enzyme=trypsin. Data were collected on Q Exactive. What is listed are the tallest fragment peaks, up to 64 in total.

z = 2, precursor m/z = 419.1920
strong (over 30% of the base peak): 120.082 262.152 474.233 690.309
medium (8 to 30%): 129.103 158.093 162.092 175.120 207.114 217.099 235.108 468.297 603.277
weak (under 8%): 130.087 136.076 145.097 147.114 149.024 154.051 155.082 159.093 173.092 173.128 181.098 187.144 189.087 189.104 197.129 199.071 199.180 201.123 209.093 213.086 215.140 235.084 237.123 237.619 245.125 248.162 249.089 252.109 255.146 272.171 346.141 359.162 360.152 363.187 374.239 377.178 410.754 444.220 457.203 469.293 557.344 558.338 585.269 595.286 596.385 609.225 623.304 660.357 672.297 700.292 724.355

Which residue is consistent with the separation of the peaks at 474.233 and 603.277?
gap=129.044; residue=glutamate (E); residue mass=129.043

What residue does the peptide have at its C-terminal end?
Arginine (R)

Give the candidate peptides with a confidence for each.
FSEPDSR [confident]

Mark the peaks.
120.08 = immonium F, 262.15 = y2, 474.23 = y4, 690.31 = y6, 175.12 = y1, 217.10 = b2-18, 207.11 = a2, 603.28 = y5, 158.09 = y1-17, 235.11 = b2, 377.18 = y3, 585.27 = y5-18, 237.62 = y4^2+, 457.20 = y4-17, 672.30 = y6-18, 245.13 = y2-17, 346.14 = b3-18, 360.15 = y3-17, 213.09 = internal-PD

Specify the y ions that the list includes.
y1, y2, y3, y4, y5 and y6.

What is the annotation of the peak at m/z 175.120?
The peak at m/z 175.120 is y1: the last residue (R), charge 1+.

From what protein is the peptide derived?
Eukaryotic translation initiation factor isoform 4G-1 (EIF(ISO)4G1, Q93ZT6), residues 127 to 133 (other genes whose proteins hold it: 1).